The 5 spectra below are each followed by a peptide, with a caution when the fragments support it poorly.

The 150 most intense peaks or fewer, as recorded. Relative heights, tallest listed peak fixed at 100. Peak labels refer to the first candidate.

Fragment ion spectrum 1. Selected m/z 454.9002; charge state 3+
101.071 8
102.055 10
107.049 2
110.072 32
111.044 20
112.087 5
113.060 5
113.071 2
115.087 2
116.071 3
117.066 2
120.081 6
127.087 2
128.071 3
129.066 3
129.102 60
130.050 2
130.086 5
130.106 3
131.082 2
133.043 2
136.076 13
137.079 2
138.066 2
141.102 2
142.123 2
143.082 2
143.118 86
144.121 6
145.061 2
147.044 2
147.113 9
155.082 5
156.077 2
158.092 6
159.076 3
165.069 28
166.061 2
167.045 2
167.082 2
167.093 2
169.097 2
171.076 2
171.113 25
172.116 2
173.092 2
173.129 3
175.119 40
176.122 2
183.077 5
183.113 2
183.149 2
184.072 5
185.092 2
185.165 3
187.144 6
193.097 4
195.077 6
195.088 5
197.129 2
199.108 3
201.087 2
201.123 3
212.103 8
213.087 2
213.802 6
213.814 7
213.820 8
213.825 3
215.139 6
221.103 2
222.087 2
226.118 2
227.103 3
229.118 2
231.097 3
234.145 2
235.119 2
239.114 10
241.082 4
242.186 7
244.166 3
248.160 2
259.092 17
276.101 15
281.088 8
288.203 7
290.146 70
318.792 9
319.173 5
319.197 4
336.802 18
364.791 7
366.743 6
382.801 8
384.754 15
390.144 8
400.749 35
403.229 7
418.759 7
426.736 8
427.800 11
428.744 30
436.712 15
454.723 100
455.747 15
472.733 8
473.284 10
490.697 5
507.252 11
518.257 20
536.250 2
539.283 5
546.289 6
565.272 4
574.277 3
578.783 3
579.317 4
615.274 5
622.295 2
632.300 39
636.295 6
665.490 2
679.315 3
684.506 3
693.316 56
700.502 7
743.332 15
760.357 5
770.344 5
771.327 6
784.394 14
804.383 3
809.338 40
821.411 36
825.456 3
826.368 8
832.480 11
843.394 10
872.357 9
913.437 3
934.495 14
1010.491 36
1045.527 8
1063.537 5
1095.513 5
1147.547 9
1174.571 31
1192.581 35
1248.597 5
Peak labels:
mz,ion
102.055,immonium E
110.072,immonium H
112.087,immonium R-NH3
158.092,y(1)-NH3
175.119,y(1)
176.122,y(1) M+1
187.144,a(2)
197.129,b(2)-H2O
215.139,b(2)
288.203,y(2)
546.289,y(4)
565.272,y(9)-H2O²⁺
574.277,y(9)²⁺
784.394,y(6)
913.437,y(7)
1010.491,y(8)
1147.547,y(9)
1248.597,y(10)
Leading candidate: ITHPETHEELR selected as M+1
Estimated confidence: probable
Other candidates: none found
Explained intensity: 13%
Bonds covered: 8 of 10

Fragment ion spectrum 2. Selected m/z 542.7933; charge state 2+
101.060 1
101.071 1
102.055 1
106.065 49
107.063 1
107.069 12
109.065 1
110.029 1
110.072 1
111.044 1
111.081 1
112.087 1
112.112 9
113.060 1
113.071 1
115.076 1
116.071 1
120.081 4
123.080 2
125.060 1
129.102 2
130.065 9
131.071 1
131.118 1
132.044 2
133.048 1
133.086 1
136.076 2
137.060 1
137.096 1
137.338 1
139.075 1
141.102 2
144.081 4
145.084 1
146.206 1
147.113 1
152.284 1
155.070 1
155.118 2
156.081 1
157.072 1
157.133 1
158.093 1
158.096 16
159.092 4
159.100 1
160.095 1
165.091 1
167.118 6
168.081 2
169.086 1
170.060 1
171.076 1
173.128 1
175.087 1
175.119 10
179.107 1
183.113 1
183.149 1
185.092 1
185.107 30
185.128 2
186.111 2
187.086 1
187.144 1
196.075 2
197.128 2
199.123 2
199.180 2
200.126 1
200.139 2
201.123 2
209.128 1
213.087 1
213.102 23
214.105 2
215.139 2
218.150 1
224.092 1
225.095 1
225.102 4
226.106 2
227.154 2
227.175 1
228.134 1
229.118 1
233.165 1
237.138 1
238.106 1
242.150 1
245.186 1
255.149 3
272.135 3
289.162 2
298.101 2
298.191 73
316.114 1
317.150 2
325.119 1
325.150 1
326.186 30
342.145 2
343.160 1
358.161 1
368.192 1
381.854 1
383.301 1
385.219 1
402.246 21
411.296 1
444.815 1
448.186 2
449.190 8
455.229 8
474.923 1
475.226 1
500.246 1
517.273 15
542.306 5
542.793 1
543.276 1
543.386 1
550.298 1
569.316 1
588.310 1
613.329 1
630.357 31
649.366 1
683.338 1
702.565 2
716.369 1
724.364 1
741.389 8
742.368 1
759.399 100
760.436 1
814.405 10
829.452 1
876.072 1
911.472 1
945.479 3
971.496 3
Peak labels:
mz,ion
102.055,immonium E
112.087,immonium R-NH3
112.112,a(1)
158.093,y(1)-NH3
159.092,immonium W
160.095,immonium W M+1
175.119,y(1)
200.139,LN-CO internal
201.123,LD-CO internal
228.134,LN internal
229.118,LD internal
272.135,y(2)-NH3
289.162,y(2)
298.191,a(2)
326.186,b(2)
343.160,DLN internal
358.161,ELD internal
385.219,y(3)-NH3
402.246,y(3)
455.229,b(3)
500.246,y(4)-NH3
517.273,y(4)
542.793,parent²⁺
550.298,b(4)-H2O
613.329,y(5)-NH3
630.357,y(5)
683.338,b(5)
741.389,y(6)-H2O
742.368,y(6)-NH3
759.399,y(6)
945.479,y(7)
Leading candidate: (+26)-LWELDLNR
Estimated confidence: probable
Other candidates: none found
Explained intensity: 54%
Bonds covered: 7 of 7

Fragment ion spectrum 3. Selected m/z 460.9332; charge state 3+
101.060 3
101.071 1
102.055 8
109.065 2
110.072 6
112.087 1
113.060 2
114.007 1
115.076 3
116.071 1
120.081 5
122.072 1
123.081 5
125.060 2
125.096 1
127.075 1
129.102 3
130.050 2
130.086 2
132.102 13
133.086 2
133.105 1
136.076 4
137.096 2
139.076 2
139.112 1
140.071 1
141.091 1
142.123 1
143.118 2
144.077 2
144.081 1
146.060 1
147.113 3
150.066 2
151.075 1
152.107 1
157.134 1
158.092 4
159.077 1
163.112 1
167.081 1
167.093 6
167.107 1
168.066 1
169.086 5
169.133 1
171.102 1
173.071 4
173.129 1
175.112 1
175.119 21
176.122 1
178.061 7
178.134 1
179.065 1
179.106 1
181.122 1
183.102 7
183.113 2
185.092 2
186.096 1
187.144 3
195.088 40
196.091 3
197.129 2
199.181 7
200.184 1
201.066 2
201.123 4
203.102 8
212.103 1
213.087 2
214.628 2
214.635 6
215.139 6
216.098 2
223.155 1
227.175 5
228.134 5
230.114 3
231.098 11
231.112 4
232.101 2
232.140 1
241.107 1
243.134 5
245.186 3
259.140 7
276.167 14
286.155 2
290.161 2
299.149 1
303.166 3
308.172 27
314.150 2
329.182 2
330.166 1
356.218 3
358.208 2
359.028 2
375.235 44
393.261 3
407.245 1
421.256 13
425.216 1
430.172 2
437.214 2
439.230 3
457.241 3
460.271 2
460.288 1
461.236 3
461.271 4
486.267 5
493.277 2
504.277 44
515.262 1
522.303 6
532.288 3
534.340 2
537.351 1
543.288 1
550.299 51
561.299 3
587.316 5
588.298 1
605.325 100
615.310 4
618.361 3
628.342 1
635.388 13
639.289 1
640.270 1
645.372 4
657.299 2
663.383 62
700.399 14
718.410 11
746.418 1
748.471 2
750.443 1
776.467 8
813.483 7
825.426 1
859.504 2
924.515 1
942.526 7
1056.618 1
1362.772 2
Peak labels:
mz,ion
102.055,immonium E
110.072,immonium H
112.087,immonium R-NH3
129.102,y(1)-H2O
130.086,y(1)-NH3
147.113,y(1)
199.181,a(2)
200.184,a(2) M+1
227.175,b(2)
356.218,b(3)
493.277,b(4)
635.388,a(6)
645.372,b(6)-H2O
663.383,b(6)
Leading candidate: IIEHAVRGM(ox)LPK selected as M+1
Estimated confidence: outside chance
Other candidates: IIEHAVRGMLP(ox)K selected as M+1 (outside chance)

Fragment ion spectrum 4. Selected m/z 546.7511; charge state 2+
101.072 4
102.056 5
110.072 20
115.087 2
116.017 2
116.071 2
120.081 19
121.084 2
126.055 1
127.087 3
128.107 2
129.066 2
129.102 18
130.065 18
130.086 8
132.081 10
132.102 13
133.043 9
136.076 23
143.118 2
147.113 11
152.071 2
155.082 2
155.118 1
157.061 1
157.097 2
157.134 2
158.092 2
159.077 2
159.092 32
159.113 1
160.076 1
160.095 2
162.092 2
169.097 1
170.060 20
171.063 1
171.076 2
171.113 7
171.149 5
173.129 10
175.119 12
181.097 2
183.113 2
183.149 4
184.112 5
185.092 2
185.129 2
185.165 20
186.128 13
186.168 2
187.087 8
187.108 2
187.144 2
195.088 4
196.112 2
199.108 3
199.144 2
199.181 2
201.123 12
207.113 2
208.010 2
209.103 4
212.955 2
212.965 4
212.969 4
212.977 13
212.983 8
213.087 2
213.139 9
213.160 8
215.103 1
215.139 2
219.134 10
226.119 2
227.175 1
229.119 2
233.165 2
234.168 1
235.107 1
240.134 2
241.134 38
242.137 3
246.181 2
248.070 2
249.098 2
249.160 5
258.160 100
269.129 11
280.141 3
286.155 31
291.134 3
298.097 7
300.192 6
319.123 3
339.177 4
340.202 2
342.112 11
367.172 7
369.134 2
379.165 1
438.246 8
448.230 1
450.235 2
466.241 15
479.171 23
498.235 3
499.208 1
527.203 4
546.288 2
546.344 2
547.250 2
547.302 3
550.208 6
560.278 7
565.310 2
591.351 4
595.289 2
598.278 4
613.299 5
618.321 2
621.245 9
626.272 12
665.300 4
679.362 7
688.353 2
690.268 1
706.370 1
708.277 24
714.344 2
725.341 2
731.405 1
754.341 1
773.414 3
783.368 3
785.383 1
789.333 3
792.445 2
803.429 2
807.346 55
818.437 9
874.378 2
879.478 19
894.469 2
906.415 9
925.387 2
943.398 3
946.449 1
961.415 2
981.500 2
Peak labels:
mz,ion
132.102,y(1)
133.043,immonium C(cam)
136.076,immonium Y
171.113,a(2)
181.097,b(2)-H2O
199.108,b(2)
201.123,y(2)-H2O
219.134,y(2)
379.165,y(3)
450.235,b(5)
595.289,b(6)-H2O
613.299,b(6)
714.344,b(7)
874.378,b(8)
943.398,b(9)-H2O
961.415,b(9)
Leading candidate: TPPPGYTC(cam)SL
Estimated confidence: uncertain
Other candidates: none found

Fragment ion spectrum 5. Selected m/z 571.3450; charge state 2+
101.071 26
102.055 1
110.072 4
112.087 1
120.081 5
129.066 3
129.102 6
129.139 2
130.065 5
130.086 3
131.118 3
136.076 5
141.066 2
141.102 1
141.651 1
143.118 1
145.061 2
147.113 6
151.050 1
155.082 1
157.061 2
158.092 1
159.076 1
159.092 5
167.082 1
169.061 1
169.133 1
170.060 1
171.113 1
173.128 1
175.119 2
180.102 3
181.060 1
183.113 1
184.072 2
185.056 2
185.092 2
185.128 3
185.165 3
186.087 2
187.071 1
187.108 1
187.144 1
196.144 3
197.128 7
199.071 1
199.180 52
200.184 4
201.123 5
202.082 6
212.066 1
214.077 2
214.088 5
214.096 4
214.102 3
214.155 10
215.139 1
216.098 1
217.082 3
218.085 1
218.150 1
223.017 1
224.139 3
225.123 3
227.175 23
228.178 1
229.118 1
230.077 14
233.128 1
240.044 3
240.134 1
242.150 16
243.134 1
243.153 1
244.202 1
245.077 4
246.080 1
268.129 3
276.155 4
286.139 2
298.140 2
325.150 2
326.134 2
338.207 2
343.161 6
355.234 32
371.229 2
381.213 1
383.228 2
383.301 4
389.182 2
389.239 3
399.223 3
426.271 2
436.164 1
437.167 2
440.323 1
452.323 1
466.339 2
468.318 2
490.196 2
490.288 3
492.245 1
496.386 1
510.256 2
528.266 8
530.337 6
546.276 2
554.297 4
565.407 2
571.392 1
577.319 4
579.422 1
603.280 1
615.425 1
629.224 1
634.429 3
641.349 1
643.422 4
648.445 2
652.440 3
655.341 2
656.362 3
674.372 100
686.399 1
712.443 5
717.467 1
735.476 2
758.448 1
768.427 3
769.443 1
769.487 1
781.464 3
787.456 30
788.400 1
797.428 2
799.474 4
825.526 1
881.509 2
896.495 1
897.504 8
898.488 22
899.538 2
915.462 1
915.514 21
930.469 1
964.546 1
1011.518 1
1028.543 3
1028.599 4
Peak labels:
mz,ion
101.071,immonium Q
102.055,immonium E
129.102,y(1)-H2O
130.086,y(1)-NH3
147.113,y(1)
167.082,PS-H2O internal
185.092,PS internal
187.144,TL-CO internal
197.128,TL-H2O internal
199.180,a(2)
200.184,a(2) M+1
214.155,LQ-CO internal
215.139,TL internal
225.123,LE-H2O internal
227.175,b(2)
228.178,b(2) M+1
242.150,LQ internal
243.134,LE internal
243.153,LQ internal M+1
268.129,PST-H2O internal
276.155,y(2)
286.139,PST internal
338.207,b(3)-NH3
355.234,b(3)
371.229,y(3)-H2O
389.239,y(3)
399.223,LPST internal
440.323,a(4)
468.318,b(4)
490.288,y(4)
528.266,PSTLE internal
577.319,y(5)
656.362,y(6)-H2O
674.372,y(6)
769.443,y(7)-H2O
787.456,y(7)
897.504,y(8)-H2O
898.488,y(8)-NH3
915.514,y(8)
1028.599,y(9)
Leading candidate: LLQLPSTLEK
Estimated confidence: favoured
Other candidates: none found

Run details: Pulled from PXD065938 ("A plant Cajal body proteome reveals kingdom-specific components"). The specimen is from Nicotiana benthamiana. The digestion used trypsin. Processing: isotope clusters collapsed and converted to charge 1; other peaks left as measured.